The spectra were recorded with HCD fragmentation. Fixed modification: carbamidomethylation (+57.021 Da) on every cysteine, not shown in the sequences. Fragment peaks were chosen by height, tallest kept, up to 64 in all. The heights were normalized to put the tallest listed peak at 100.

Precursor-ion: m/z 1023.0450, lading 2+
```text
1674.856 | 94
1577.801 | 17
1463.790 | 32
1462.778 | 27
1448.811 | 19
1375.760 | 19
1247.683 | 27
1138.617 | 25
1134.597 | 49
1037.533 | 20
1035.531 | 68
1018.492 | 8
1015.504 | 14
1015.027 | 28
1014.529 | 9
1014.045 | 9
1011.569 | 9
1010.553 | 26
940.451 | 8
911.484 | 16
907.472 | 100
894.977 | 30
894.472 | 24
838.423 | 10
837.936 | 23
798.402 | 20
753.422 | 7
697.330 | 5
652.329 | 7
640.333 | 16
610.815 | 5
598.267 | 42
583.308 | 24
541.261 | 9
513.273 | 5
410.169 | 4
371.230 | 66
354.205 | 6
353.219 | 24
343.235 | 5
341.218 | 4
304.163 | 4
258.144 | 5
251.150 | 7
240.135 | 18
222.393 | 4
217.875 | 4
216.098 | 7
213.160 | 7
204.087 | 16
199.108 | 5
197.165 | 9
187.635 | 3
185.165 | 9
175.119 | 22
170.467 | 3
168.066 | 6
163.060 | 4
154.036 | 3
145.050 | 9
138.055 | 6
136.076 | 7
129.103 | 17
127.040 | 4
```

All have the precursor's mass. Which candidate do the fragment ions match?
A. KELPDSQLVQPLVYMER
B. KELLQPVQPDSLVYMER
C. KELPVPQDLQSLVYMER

It is A, KELPDSQLVQPLVYMER. A count of matched b and y ions gives 20 for A, 9 for B and 11 for C.

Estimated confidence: 99%
Assigned peaks:
175.12: y(1)
304.16: y(2)
598.27: y(4)
697.33: y(5)
907.47: y(7)
1035.53: y(8)
1134.60: y(9)
1247.68: y(10)
1462.78: y(12)
1577.80: y(13)
1674.86: y(14)
837.94: y(14)^2
894.47: y(15)^2
258.14: b(2)
371.23: b(3)
583.31: b(5)
798.40: b(7)
911.48: b(8)
1010.55: b(9)
1138.62: b(10)
240.14: b(2)-H2O
353.22: b(3)-H2O
354.21: b(3)-NH3
652.33: b(6)-H2O
343.24: a(3)
1014.05: p-H2O^2
1014.53: p-NH3^2
185.17: internal LV-CO
213.16: internal LV
216.10: internal SQ
341.22: internal QLV
541.26: internal PDSQL
640.33: internal PDSQLV
136.08: immonium Y
894.98: y(15)^2 M+1
1463.79: y(12) M+1